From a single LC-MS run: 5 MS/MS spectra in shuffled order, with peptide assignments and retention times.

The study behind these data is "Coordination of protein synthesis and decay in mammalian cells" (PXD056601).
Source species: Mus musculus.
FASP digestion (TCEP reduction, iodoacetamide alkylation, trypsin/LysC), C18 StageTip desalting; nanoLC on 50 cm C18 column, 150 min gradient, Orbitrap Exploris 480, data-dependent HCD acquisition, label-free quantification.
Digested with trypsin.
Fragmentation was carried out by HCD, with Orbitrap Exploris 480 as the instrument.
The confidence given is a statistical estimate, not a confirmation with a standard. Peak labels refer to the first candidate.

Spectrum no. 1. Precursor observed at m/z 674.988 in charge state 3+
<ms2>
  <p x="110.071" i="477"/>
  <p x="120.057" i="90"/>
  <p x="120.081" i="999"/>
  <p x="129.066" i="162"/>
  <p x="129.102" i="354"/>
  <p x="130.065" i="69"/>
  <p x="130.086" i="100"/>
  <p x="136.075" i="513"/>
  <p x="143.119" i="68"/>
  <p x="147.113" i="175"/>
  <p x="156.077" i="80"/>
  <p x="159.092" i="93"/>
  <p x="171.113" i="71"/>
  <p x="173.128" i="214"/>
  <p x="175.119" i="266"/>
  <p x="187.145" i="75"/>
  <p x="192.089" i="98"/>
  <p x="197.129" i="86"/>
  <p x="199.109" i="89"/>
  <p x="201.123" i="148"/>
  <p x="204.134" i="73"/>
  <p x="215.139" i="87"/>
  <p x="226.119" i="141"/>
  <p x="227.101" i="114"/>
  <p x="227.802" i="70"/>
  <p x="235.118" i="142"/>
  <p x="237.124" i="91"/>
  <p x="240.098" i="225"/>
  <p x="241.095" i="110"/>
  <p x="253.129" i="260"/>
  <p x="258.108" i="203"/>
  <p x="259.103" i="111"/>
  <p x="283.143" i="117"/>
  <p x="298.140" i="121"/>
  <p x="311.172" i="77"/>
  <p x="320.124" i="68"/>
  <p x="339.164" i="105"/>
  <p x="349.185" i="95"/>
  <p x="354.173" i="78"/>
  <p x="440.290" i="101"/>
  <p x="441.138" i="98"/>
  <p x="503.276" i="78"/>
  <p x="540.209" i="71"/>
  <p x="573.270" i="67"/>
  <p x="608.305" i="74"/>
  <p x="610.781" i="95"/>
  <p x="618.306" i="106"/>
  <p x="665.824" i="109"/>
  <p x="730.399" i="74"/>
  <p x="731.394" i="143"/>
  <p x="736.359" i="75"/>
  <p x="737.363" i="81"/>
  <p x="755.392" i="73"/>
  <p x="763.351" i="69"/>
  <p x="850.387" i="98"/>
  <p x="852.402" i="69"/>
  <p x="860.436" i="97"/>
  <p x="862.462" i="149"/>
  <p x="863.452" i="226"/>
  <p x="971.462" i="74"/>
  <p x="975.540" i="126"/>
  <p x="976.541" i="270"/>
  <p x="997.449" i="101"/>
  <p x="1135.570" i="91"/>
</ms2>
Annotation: 156.077 = y1, 253.129 = y2, 503.276 = y4, 618.306 = y5, 731.394 = y6, 860.436 = y7, 1135.570 = y9, 258.108 = b2, 971.462 = y8-NH3, 240.098 = b2-H2O, 339.164 = b3-H2O, 573.270 = b5-H2O, 298.140 = int PEA, 110.071 = imm. H, 120.081 = imm. F
ID: EQVFSPEAFQELDLHPH
Probability: 99%
Lower-ranked matches: -
Recorded at 115.3 min

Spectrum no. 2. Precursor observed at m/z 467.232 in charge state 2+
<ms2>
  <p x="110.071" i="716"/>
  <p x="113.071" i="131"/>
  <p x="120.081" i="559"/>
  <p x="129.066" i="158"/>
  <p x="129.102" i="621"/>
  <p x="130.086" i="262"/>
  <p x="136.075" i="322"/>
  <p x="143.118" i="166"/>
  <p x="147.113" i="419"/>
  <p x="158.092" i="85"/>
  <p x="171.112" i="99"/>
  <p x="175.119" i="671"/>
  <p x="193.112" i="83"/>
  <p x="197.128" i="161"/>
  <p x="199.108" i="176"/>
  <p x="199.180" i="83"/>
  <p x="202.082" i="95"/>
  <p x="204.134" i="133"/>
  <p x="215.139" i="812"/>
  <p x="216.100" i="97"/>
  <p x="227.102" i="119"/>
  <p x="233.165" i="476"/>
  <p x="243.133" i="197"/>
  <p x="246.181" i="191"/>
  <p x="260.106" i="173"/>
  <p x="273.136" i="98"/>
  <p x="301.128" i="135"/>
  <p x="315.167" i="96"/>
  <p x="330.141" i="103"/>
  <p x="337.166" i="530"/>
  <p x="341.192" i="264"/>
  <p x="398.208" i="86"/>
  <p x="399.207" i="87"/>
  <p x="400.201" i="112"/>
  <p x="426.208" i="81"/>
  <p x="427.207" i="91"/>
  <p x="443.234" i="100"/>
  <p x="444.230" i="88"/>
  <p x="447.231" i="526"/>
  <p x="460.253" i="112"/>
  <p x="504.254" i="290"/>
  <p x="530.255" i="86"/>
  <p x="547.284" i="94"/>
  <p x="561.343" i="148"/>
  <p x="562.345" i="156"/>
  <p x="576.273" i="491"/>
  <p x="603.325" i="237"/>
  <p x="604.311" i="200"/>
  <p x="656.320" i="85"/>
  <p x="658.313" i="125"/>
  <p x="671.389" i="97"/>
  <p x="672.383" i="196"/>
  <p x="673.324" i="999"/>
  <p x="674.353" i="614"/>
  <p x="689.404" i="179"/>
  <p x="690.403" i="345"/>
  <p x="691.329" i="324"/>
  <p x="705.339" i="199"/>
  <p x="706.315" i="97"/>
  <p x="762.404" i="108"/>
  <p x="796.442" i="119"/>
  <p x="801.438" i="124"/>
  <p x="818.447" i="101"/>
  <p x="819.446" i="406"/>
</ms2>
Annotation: 147.113 = y1, 204.134 = y2, 341.192 = y3, 504.254 = y4, 603.325 = y5, 129.066 = b2, 260.106 = b3, 129.102 = y1-H2O, 130.086 = y1-NH3, 400.201 = int VYH, 110.071 = imm. H, 136.075 = imm. Y
ID: AGMAVYHGK
Probability: 99%
Lower-ranked matches: -
Recorded at 49.4 min

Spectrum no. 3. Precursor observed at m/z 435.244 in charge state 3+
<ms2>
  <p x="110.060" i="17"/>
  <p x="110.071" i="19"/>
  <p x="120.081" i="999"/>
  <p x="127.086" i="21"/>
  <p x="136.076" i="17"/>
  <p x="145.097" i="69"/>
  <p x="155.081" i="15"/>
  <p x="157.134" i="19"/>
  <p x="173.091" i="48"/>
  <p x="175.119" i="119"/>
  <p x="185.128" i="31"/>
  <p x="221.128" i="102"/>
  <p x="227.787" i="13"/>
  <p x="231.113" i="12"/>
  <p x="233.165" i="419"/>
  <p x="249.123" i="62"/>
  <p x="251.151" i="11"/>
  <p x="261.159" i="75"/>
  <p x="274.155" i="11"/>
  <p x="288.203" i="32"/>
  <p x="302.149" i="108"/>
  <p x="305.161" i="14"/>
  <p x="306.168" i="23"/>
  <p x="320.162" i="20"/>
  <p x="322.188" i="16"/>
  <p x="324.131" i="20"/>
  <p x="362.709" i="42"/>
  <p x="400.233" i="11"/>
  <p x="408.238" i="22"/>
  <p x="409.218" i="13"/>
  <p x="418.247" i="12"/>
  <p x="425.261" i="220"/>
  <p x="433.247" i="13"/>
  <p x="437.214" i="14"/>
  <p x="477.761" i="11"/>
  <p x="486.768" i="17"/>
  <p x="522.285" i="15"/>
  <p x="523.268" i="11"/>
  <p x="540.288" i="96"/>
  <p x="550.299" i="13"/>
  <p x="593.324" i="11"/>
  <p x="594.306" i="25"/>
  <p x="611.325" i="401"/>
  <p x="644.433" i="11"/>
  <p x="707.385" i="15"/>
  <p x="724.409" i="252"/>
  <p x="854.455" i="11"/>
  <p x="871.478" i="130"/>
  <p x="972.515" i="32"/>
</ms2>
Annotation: 175.119 = y1, 288.203 = y2, 425.261 = y3, 540.288 = y4, 611.325 = y5, 306.168 = y5 2+, 724.409 = y6, 362.709 = y6 2+, 871.478 = y7, 486.768 = y8 2+, 522.285 = y9 2+, 261.159 = b2, 433.247 = b4, 408.238 = y3-NH3, 707.385 = y6-NH3, 854.455 = y7-NH3, 477.761 = y8-H2O 2+, 233.165 = a2, 145.097 = int AT-CO, 155.081 = int AT-H2O, 157.134 = int IA-CO, 173.091 = int AT, 185.128 = int IA, 221.128 = int TF-CO, 231.113 = int TF-H2O, 249.123 = int TF, 251.151 = int HI, 302.149 = int ATF-H2O, 320.162 = int ATF, 324.131 = int ADH, 437.214 = int IADH, 110.071 = imm. H, 120.081 = imm. F
ID: FIATFIADHIR
Probability: 99%
Lower-ranked matches: -
Recorded at 106.4 min

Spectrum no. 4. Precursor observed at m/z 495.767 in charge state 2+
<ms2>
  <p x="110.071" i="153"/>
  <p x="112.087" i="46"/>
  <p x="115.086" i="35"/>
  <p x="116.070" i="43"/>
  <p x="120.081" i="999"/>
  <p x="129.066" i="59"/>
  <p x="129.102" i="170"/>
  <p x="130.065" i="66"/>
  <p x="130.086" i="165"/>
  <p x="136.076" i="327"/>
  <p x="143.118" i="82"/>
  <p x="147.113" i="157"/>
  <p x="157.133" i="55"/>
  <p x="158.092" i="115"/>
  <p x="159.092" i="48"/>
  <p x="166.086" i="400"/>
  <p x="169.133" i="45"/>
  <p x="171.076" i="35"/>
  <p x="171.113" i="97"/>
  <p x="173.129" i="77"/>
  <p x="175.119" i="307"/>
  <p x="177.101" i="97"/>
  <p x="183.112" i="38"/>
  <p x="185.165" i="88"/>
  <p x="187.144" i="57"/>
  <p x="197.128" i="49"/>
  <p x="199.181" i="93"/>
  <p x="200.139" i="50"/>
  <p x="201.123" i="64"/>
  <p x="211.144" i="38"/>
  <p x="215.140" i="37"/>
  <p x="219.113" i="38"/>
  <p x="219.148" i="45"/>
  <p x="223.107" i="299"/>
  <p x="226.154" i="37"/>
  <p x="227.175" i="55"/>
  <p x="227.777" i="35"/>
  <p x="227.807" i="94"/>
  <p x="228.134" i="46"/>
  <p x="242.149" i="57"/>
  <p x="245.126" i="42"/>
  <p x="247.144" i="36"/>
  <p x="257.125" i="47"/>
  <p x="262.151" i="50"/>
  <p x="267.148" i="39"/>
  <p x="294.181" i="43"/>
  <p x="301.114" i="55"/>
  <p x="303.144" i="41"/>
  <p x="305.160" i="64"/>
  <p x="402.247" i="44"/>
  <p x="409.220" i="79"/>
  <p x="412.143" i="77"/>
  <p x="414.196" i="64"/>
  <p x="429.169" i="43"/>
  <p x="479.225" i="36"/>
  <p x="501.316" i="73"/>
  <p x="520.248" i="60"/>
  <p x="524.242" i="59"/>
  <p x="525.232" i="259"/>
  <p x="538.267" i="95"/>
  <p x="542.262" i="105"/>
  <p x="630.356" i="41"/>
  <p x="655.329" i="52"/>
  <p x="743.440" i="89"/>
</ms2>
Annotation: 166.086 = y1, 223.107 = y2, 429.169 = b4, 542.262 = b5, 655.329 = b6, 412.143 = b4-NH3, 524.242 = b5-H2O, 525.232 = b5-NH3, 158.092 = a2, 301.114 = int GEN, 414.196 = int GENL, 120.081 = imm. F
ID: QGENLILGF
Probability: 98%
Lower-ranked matches: -
Recorded at 124.7 min

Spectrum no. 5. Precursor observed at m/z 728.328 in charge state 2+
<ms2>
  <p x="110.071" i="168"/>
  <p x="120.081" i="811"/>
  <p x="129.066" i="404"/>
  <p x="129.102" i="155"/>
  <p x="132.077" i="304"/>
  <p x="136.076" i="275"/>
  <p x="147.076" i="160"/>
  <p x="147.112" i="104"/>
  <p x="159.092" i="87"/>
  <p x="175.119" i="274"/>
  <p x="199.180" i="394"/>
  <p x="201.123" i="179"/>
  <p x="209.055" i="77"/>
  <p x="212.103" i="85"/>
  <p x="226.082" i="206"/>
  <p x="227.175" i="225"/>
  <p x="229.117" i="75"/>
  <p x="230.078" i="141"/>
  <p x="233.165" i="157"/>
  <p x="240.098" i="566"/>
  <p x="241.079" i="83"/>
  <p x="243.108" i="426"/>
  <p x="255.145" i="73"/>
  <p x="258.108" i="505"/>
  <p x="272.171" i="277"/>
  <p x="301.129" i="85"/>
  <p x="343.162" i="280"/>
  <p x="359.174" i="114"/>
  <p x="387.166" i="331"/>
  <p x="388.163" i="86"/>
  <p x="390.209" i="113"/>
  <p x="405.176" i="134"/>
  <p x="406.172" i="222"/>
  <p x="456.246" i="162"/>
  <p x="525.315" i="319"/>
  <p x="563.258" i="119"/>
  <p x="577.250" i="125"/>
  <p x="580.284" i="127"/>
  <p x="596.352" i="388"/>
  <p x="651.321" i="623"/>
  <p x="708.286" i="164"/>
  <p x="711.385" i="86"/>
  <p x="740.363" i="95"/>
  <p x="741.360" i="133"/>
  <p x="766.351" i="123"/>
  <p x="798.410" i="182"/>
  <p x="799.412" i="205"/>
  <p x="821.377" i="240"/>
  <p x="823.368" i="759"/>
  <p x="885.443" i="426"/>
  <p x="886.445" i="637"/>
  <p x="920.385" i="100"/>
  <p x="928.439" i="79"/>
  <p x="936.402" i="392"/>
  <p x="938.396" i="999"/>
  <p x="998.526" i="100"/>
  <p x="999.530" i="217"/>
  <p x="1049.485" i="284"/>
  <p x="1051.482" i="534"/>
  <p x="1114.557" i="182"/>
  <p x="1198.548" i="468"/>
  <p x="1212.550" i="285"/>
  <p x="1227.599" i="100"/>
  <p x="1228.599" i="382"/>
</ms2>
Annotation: 175.119 = y1, 390.209 = y3, 580.284 = y4, 651.321 = y5, 766.351 = y6, 823.368 = y7, 938.396 = y8, 1051.482 = y9, 1198.548 = y10, 258.108 = b2, 405.176 = b3, 563.258 = y4-NH3, 920.385 = y8-H2O, 240.098 = b2-H2O, 241.079 = b2-NH3, 387.166 = b3-H2O, 201.123 = int LD-CO, 229.117 = int LD, 388.163 = int W[+3.9949]TN-H2O, 406.172 = int W[+3.9949]TN, 120.081 = imm. F, 159.092 = imm. W
ID: EQFLDGDAW[+3.9949]TNR
Probability: 90%
Lower-ranked matches: -
Recorded at 87.1 min